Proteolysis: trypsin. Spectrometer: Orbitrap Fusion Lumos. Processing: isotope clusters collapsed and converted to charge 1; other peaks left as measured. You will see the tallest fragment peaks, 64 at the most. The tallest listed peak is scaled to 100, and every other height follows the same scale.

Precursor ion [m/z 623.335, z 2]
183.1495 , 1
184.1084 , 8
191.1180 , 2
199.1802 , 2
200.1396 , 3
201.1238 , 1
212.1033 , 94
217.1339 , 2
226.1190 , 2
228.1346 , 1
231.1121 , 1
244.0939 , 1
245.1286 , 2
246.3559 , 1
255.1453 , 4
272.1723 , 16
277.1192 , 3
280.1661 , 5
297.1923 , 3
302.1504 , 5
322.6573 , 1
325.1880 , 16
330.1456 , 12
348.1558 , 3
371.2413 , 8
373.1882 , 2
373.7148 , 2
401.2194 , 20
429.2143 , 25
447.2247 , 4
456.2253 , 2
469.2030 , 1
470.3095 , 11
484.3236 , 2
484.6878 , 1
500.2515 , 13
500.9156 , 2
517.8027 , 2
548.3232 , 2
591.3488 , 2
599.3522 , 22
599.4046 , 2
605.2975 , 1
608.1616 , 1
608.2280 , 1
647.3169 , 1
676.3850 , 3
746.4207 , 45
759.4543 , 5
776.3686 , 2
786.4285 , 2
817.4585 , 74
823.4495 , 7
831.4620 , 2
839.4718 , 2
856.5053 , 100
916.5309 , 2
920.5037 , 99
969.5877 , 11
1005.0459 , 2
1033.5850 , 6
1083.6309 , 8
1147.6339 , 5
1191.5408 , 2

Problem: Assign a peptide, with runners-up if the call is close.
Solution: [Gln->pyro-Glu]-QFAVAFEVVPR
Estimated confidence: firm

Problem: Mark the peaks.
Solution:
231.1121: a2
255.1453: y2-NH3
272.1723: y2
302.1504: a3
330.1456: b3
348.1558: int. AFE
371.2413: y3
373.7148: y6²⁺
401.2194: a4
429.2143: b4
447.2247: int. VAFE
470.3095: y4
500.2515: b5
599.3522: y5
647.3169: b6
746.4207: y6
776.3686: b7
817.4585: y7
916.5309: y8

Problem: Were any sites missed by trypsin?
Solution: None present.

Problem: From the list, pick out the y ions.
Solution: y2, y3, y4, y5, y6, y7 and y8.

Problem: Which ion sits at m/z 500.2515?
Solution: m/z 500.2515, ion b5, the first 5 residues (QFAVA), charge 1+.